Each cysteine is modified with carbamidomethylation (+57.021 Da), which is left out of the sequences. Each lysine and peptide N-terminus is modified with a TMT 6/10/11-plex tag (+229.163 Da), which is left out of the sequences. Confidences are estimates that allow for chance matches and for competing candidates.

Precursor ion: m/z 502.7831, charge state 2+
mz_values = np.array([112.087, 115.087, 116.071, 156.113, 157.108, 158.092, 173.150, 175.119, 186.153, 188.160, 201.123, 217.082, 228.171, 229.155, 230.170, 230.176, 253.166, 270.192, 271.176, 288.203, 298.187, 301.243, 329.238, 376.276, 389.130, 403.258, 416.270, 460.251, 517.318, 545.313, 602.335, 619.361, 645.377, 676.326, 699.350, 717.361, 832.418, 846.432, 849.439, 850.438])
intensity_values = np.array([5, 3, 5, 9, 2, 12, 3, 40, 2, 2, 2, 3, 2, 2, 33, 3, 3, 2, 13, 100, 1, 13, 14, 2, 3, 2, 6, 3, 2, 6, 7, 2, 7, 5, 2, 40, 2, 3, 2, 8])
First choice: VSEGDLR
Probability correct: 0.99
Molecular formula: C39[13C]4H74N11[15N]O15 | Monoisotopic mass: 1003.5501 Da | Mass error: +1.5 ppm | Explained intensity: 82% | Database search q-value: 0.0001 | Protein's organism: Homo sapiens | Residues the ladder does not order: none
Peak assignments: 112.087 (imm(R-17)), 157.108 (y1-18), 158.092 (y1-17), 175.119 (y1), 217.082 (internal SE), 230.170 (whole tag), 270.192 (y2-18), 271.176 (y2-17), 288.203 (y2), 301.243 (a1), 329.238 (b1), 389.130 (internal SEGD), 416.270 (b2), 460.251 (y4), 517.318 (a3), 545.313 (b3), 602.335 (b4), 676.326 (y6), 699.350 (b5-18), 717.361 (b5)

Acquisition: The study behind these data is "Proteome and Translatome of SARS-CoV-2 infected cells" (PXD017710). The biological material was derived from Homo sapiens. Recorded for this sample: run type: fraction series; material: cells; fraction: 1. Cleaved with trypsin. Data were collected with HCD fragmentation on Q Exactive HF.